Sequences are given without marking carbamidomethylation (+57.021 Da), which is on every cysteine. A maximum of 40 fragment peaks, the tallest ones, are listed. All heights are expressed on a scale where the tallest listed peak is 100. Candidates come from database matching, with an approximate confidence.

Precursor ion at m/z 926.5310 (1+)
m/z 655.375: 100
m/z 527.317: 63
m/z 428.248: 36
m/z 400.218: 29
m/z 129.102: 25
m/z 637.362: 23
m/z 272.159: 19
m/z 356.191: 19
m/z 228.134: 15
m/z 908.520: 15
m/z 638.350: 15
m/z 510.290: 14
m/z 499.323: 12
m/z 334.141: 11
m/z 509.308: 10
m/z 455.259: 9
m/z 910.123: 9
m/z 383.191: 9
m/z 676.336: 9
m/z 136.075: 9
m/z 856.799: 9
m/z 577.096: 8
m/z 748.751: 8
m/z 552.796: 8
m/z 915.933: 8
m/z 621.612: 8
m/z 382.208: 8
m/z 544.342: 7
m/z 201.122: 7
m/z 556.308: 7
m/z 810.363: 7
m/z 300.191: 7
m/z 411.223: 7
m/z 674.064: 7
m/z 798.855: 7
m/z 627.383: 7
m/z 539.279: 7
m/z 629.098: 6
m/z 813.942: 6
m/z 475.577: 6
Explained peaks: 201.122 b2; 228.134 internal-VQ; 272.159 y3; 300.191 b3; 356.191 internal-QVQ; 382.208 y4-H2O; 383.191 y4-NH3; 400.218 y4; 411.223 b4-NH3; 428.248 b4; 455.259 internal-VQVQ; 499.323 a5; 509.308 b5-H2O; 510.290 b5-NH3; 527.317 b5; 627.383 a6; 637.362 b6-H2O; 638.350 b6-NH3; 655.375 b6; 908.520 parent-H2O
Proposed sequence: SLVQVQPGV (99%)
Intensity explained: 71%
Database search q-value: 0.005
From protein: Large proline-rich protein BAG6 (BAG6, P46379)
Position in protein: 824-832

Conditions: Sample details: organism: Homo sapiens infected with Mycobacterium bovis BCG; strain: THP-1; material: macrophage-like cells (PMA-differentiated); treatment: infection with BCG-GFP; extract: HLA class I-bound peptides (W6/32 immunoprecipitation); fraction: pooled even HPLC fractions. The spectra come from peptides that were not subjected to protease digestion. Instrument for these spectra: Orbitrap Fusion Lumos.